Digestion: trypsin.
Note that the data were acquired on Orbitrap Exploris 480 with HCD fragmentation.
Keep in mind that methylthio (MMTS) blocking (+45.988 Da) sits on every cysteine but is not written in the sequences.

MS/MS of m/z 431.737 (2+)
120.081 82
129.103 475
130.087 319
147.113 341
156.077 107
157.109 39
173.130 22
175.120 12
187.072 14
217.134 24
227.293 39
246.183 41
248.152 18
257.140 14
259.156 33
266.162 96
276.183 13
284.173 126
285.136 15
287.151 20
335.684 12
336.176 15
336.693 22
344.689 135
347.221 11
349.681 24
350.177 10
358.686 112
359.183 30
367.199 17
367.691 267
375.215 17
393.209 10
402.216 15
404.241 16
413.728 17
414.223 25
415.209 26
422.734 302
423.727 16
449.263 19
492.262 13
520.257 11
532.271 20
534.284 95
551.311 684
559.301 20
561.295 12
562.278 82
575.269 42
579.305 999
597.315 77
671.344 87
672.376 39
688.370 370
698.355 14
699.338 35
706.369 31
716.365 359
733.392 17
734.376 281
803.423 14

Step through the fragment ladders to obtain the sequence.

A precursor at m/z 431.737 with charge 2+ means a neutral mass of 861.459 Da.

y ions: C-terminus first, starting mass water plus a proton (19.018):
y1 147.113: +128.095 = K
y2 284.173: +137.060 = H
y(n) 559.301: +275.128 = tentatively F + Q, or K + M(+15.99), order unknown
y(n) 706.369: +147.068 = F
Last y ion to whole peptide (MH+): 156.10 = R

b series from the N-terminal end, starting value H+ (1.007):
b(n) 375.215: +374.208 = a gap of unknown composition
b(n) 579.305: +204.090 = tentatively F + G, order unknown
b(n) 716.365: +137.060 = H
Last b ion to whole peptide (MH+, less water): 128.09 = K

Between the cleavages of b 375.215 and y 559.301, by the precursor mass: 71.04 = A

Combined: RFA{204.090}HK. These steps give only the mass of each gap.

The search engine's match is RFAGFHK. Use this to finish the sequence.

204.090 = GF (calculated 204.090)
Whole peptide: calculated 861.461 Da, measured 861.459.

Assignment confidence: confident
Peak labels: [(579.31, "b5"), (551.31, "a5"), (129.10, "y1-H2O"), (688.37, "a6"), (716.37, "b6"), (147.11, "y1"), (130.09, "y1-NH3"), (422.73, "precursor-H2O++"), (284.17, "y2"), (358.69, "b6++"), (266.16, "y2-H2O"), (120.08, "imm(F)"), (562.28, "b5-NH3"), (699.34, "b6-NH3"), (706.37, "y6"), (415.21, "b4-NH3"), (414.22, "b4-H2O"), (349.68, "b6-H2O++"), (287.15, "b2-NH3"), (559.30, "y5"), (375.22, "b3"), (285.14, "int(FH)"), (257.14, "int(FH-CO)"), (698.36, "b6-H2O"), (276.18, "a2"), (561.30, "b5-H2O"), (347.22, "a3"), (350.18, "b6-NH3++")]